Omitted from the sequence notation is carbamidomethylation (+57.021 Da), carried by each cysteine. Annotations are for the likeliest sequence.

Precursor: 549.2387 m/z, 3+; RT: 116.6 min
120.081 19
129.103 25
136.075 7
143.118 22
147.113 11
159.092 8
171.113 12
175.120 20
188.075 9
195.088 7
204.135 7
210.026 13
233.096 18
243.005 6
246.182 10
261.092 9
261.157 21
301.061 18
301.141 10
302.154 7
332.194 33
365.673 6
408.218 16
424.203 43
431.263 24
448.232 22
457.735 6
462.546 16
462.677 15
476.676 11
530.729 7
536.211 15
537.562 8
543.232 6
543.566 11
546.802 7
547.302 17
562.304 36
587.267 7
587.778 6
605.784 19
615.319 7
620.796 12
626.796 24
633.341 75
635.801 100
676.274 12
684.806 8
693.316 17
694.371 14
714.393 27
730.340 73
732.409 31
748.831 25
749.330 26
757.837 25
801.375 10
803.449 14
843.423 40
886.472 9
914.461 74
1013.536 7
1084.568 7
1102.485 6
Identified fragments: 175.120 = y1; 448.232 = y3; 547.302 = y4; 694.371 = y5; 530.729 = y8 2+; 635.801 = y10 2+; 424.203 = y10 3+; 693.316 = y11 2+; 462.546 = y11 3+; 757.837 = y12 2+; 261.092 = b2; 626.796 = y10-H2O 2+; 684.806 = y11-NH3 2+; 748.831 = y12-H2O 2+; 749.330 = y12-NH3 2+; 233.096 = a2; 543.232 = p-H2O 3+; 543.566 = p-NH3 3+; 120.081 = imm F; 159.092 = imm W
Best match: MEDPLAQEFVSWR + a calcium ion in place of two protons (+37.947 Da) (site open) (good, 90%)

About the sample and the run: The enzyme used for digestion was trypsin. Data acquired on Q Exactive.